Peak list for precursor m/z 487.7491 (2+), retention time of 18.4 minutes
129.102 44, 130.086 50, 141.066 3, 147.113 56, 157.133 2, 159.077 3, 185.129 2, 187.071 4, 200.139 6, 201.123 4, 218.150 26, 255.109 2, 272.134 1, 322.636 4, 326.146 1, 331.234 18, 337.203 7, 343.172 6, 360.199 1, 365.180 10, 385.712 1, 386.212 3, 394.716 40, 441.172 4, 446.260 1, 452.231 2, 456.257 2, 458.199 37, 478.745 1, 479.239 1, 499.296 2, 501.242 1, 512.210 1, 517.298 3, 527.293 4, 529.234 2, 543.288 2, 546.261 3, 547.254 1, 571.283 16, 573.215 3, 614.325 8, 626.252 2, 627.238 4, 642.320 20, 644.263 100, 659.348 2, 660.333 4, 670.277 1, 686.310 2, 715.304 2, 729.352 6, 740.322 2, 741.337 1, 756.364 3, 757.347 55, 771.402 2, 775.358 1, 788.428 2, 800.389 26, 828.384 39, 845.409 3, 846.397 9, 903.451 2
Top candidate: ADDRADLAK
Match confidence: high, 99%
Precursor error: +0.8 ppm; Bond coverage: 8 of 8; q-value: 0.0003; Neutral mass: 973.484 Da; Cleavage: one end was not made by the enzyme
Peaks accounted for:
147.113 y1
218.150 y2
331.234 y3
446.260 y4
517.298 y5
337.203 y6++
788.428 y7
394.716 y7++
903.451 y8
452.231 y8++
187.071 b2
458.199 b4
529.234 b5
644.263 b6
322.636 b6++
757.347 b7
828.384 b8
129.102 y1-H2O
130.086 y1-NH3
200.139 y2-H2O
201.123 y2-NH3
771.402 y7-NH3
385.712 y7-H2O++
441.172 b4-NH3
512.210 b5-NH3
626.252 b6-H2O
627.238 b6-NH3
740.322 b7-NH3
159.077 a2
501.242 a5
729.352 a7
800.389 a8
478.745 prec-H2O++
479.239 prec-NH3++
157.133 internal LA-CO
185.129 internal LA
272.134 internal DR
343.172 internal DRA
456.257 internal RADL

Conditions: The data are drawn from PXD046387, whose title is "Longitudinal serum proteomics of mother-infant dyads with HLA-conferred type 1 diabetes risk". This sample is of Homo sapiens origin. Serum diluted in 8 M urea, reduced (DTT), alkylated (IAA), trypsin digested, SepPak desalted; 500 ng on EASY-nLC 1200 with 40 cm C18 column, Q Exactive HF, data-dependent top-15 HCD. The sample: material: serum; clinical group: HLA-conferred type 1 diabetes risk; time: time of delivery. Proteolysis was carried out with trypsin. Instrument used: Q Exactive HF. Fragmentation used: HCD.